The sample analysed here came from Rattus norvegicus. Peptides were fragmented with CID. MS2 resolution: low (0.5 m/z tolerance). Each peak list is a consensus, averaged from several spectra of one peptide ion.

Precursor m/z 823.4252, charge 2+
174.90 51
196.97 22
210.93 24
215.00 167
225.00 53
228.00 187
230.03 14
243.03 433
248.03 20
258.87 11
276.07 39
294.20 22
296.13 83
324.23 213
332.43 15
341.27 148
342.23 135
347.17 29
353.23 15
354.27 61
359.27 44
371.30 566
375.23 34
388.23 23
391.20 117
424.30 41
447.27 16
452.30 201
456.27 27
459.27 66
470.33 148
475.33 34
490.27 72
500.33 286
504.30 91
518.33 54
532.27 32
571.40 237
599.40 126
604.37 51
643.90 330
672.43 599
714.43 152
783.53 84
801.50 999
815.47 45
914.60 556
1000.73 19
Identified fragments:
371.30: y3
500.33: y4
571.40: y5
672.43: y6
801.50: y7
914.60: y8
243.03: b2
342.23: b3
470.33: b4
353.23: y3-H2O
354.27: y3-NH3
783.53: y7-H2O
643.90: y11-H2O^2
324.23: b3-H2O
452.30: b4-H2O
599.40: b5-H2O
714.43: b6-H2O
Leading candidate: ELVQFDIETAEPVR
Chance of being right: 99%
Modified residues: none
Share of listed intensity explained: 76%
Protein match: Long-chain fatty acid transport protein 5 (Slc27a5, Q9ES38)
Protein's organism: Rattus norvegicus
Residues whose order the peaks leave open: E1-L2, F5-D6, P12-R14